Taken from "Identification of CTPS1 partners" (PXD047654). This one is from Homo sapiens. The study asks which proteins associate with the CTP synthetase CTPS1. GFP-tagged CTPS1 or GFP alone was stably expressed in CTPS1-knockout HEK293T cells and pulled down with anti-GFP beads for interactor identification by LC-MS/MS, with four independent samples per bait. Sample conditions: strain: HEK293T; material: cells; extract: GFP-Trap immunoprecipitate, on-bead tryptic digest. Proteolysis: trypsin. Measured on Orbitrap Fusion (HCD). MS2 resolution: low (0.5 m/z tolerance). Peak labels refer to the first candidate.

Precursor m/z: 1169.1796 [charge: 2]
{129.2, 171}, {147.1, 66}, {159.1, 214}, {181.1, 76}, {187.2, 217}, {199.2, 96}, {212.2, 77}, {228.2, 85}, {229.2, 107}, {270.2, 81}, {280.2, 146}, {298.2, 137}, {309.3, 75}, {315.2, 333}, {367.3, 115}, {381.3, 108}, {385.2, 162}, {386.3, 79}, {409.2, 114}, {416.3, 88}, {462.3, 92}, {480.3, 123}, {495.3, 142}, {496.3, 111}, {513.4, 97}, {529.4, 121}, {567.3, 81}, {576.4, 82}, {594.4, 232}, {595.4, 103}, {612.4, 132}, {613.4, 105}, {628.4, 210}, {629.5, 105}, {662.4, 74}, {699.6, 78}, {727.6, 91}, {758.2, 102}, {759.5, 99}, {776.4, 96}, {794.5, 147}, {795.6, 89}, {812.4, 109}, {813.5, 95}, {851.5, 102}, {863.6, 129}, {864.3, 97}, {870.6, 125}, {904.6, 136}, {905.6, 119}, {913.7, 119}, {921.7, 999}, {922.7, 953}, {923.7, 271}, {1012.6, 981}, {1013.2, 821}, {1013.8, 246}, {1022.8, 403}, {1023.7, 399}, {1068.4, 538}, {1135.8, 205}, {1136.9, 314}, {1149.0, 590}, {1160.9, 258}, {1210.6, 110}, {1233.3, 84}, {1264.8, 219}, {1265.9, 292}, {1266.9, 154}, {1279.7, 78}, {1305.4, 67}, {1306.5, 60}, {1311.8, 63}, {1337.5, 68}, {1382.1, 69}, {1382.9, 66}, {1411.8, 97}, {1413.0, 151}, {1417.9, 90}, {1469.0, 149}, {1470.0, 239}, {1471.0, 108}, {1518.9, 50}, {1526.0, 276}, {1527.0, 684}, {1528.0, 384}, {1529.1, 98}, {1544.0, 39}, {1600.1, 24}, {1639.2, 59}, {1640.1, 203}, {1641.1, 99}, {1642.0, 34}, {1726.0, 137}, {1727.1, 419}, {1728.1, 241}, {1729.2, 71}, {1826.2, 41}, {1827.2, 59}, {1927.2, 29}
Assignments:
| m/z | ion |
|---|---|
| 147.1 | y1 |
| 416.3 | y3 |
| 529.4 | y4 |
| 628.4 | y5 |
| 727.6 | y6 |
| 921.7 | y8 |
| 1022.8 | y9 |
| 1135.8 | y10 |
| 1264.8 | y11 |
| 1411.8 | y12 |
| 1469.0 | y13 |
| 1526.0 | y14 |
| 1639.2 | y15 |
| 1726.0 | y16 |
| 863.6 | y16²⁺ |
| 1012.6 | y19²⁺ |
| 187.2 | b2 |
| 315.2 | b3 |
| 513.4 | b5 |
| 612.4 | b6 |
| 699.6 | b7 |
| 812.4 | b8 |
| 129.2 | y1-H2O |
| 298.2 | b3-NH3 |
| 495.3 | b5-H2O |
| 594.4 | b6-H2O |
| 794.5 | b8-H2O |
| 851.5 | b9-H2O |
| 159.1 | a2 |
| 629.5 | y5+i |
| 795.6 | b8-H2O+i |
Best hit: SVQPTVSLGGFEITPPVVLRLK (firm, 99%)
Modifications: none; Elemental formula: C108H181N27O30; Theoretical neutral mass: 2336.3468 Da; Mass error: -0.9 ppm; Matched intensity: 36%; Source protein: Nucleophosmin (NPM1, P06748); Location: 82-103; Organism: Homo sapiens; Neutral mass: 2336.345 Da; Cleavage: one end was not made by the enzyme; Order not shown by the fragments: S1-V2, P4-T5, R20-L21